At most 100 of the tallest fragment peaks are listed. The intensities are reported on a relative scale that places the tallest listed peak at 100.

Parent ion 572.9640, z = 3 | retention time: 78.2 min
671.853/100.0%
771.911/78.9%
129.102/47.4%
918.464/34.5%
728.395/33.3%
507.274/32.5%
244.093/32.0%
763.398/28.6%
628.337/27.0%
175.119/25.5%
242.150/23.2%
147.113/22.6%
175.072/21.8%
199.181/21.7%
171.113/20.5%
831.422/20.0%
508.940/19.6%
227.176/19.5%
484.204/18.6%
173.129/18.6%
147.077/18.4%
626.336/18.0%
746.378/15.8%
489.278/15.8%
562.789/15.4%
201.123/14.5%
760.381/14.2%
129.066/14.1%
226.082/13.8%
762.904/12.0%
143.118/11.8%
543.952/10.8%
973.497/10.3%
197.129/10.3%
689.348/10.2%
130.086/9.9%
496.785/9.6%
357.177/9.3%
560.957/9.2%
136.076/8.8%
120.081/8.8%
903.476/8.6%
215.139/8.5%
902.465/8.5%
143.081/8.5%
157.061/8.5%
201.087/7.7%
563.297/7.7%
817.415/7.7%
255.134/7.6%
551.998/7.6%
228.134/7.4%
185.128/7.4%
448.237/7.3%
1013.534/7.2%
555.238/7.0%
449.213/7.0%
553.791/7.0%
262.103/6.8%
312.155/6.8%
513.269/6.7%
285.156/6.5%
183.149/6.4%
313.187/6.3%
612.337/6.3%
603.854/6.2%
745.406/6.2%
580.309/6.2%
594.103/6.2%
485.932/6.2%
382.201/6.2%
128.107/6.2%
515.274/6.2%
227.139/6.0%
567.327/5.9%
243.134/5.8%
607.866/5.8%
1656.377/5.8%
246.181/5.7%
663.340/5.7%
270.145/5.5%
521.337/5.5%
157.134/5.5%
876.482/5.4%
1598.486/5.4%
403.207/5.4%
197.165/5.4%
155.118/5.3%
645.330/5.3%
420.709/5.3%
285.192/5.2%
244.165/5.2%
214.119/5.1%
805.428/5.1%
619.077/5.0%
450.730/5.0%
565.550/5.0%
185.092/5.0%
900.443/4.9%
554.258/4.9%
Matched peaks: y1 +R 175.12, y4 +SLN 489.28, y5 +H 626.34, y6 +H 763.40, y6 2+ 382.20, y7 +L 876.48, y8 +H 1013.53, y8 2+ 507.27, y10 2+ +LE 628.34, y11 2+ +S 671.85, y12 2+ +L 728.40, y12 3+ 485.93, y13 2+ +S 771.91, y14 3+ +S 543.95, b2 +SS 175.07, b3 +S 262.10, y9-H2O 2+ 562.79, y11-NH3 2+ 663.34, y13-H2O 2+ 762.90, b2-H2O 157.06, b3-H2O 244.09, b4-H2O 357.18, a2 147.08, internal SL-CO 173.13, internal SL 201.12, internal LE-CO 215.14, internal LN 228.13, internal LE 243.13
Shortlist: {"SSSLSLEHLHHSLNR": "99%"}
Mods: none
Formula: C72H117N25O24
Matched intensity: 45%
Bond coverage: 11 of 14
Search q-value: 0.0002
Stretches of unproven order: L6-E7, S12-N14

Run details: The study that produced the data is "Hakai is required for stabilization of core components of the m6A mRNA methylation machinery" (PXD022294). The sample material stems from Drosophila melanogaster. Experimental condition: strain: S2R+; material: cells; genotype: control knockdown (lacZ dsRNA). The peptides result from digestion with trypsin. MS2 spectra: HCD, acquired on Q Exactive Plus.